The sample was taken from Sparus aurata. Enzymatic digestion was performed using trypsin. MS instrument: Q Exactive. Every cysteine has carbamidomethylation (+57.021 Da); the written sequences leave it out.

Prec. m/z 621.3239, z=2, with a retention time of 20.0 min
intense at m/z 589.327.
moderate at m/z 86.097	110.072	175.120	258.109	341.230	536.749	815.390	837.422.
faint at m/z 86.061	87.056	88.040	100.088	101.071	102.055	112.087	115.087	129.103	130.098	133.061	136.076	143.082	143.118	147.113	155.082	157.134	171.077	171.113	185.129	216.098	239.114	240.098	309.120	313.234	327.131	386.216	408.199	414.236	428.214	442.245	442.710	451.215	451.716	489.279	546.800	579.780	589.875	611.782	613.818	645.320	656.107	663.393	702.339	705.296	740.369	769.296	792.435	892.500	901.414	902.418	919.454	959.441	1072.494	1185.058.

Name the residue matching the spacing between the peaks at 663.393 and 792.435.
Gap 129.042: glutamate (E), residue mass 129.043.

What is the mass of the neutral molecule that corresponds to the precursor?
First m/z − 1.00728, then × 2: 1240.633 Da.

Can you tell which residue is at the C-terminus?
Arginine (R)

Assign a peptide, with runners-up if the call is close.
ALRPPQEQM[+15.9949]R 0.95

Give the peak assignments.
175.12	y1
901.41	y7
451.22	y7 2+
185.13	b2
341.23	b3
663.39	b6
792.44	b7
386.22	y3-CH4SO
740.37	y6-CH4SO
837.42	y7-CH4SO
157.13	a2
313.23	a3
589.33	precursor-CH4SO 2+
86.10	L/I immonium
101.07	Q immonium
102.06	E immonium
112.09	R-NH3 immonium

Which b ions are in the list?
b2, b3, b6 and b7.

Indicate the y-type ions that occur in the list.
y1 and y7.